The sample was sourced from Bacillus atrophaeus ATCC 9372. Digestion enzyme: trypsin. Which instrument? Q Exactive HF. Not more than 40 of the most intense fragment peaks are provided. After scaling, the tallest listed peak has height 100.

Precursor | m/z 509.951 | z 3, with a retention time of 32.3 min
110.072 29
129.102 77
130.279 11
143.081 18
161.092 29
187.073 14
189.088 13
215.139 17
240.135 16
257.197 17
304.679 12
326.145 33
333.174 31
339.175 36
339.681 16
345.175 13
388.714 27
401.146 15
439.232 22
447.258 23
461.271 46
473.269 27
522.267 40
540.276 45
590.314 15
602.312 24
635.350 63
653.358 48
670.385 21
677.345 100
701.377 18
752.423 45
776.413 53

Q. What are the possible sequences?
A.
#1 TSHITIVVSEKKEG, probability 0.99

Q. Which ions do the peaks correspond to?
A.
333.174 → y3
461.271 → y4
590.314 → y5
677.345 → y6
339.175 → y6++
776.413 → y7
388.714 → y7++
670.385 → y12++
447.258 → y12+++
189.088 → b2
326.145 → b3
439.232 → b4
540.276 → b5
653.358 → b6
752.423 → b7
187.073 → y2-H2O
522.267 → b5-H2O
635.350 → b6-H2O
161.092 → a2
215.139 → int(IT)
257.197 → int(KK)
345.175 → int(SEK)
473.269 → int(SEKK)
110.072 → immonium H